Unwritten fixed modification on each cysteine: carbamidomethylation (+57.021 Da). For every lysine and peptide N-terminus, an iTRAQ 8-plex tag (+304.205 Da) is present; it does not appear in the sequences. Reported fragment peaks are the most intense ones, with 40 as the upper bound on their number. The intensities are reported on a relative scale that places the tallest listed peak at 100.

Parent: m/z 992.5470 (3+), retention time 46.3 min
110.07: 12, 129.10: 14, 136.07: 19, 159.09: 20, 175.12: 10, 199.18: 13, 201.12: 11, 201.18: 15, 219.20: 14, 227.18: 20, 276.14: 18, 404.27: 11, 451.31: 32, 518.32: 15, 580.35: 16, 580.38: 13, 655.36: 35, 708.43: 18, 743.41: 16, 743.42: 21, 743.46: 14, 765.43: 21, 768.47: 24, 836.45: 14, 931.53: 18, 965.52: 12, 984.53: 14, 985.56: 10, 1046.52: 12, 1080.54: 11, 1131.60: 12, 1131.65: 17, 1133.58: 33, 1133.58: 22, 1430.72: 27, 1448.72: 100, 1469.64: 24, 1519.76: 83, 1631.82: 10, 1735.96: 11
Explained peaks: [(451.31, "y(1)"), (743.42, "y(3)"), (1131.65, "y(6)"), (518.32, "b(2)"), (768.47, "b(4)"), (931.53, "b(5)"), (1133.58, "b(7)"), (1448.72, "b(10)"), (1519.76, "b(11)"), (1430.72, "b(10)-H2O"), (276.14, "internal FQ"), (110.07, "H immonium"), (136.07, "Y immonium")]
Best candidate: VNHLYSDLSDALVIFQLYEK
How sure: 90%
Chemical formula: C124[13C]14H215N31[15N]2O39
Calculated mass: 2974.6265 Da
Precursor mass error: -2.5 ppm
Bonds covered: 9 of 19
Protein: Lymphocyte cytosolic protein 1 (LCP1, A0ABI7ZKA3)
Location: 537-556
Protein's organism: Felis catus
Order not fixed by the main ion series: V1-N2, H3-L4, S6-D7, L8-D10, L12-I14, F15-L17, Y18-E19

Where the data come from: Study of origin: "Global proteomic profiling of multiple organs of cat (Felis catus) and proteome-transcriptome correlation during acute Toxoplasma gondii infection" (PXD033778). organism=Felis catus. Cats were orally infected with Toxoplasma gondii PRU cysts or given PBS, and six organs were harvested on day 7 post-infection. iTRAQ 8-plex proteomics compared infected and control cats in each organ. Sample conditions: time: 7 days post-infection. Enzyme used for proteolysis: trypsin. Run on TripleTOF 5600.